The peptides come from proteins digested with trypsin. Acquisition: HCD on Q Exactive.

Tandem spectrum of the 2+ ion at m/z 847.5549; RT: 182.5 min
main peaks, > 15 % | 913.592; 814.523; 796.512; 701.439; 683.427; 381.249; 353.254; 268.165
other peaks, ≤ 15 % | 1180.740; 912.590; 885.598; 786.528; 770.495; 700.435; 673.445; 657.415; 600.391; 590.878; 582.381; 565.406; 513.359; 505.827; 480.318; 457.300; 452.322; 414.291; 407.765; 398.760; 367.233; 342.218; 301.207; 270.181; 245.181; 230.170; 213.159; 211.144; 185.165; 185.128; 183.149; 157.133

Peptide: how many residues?
It has 15 residues.

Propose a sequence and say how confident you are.
(tmt)-ALVSTLVPLGLVLAV - confident

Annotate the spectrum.
157.133 -> internal LA-CO, 183.149 -> internal PL-CO, 185.128 -> internal LA, 185.165 -> internal LV-CO, 211.144 -> internal PL, 213.159 -> internal LV, 230.170 -> tag ion, 268.165 -> internal PLG, 270.181 -> internal GLV, 301.207 -> b1, 367.233 -> internal VPLG, 381.249 -> internal PLGL, 414.291 -> b2, 480.318 -> internal PLGLV, 513.359 -> b3, 582.381 -> b4-H2O, 600.391 -> b4, 673.445 -> a5, 683.427 -> b5-H2O, 701.439 -> b5, 786.528 -> a6, 796.512 -> b6-H2O, 814.523 -> b6, 885.598 -> a7, 913.592 -> b7, 1180.740 -> b10

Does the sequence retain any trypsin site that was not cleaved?
It has none.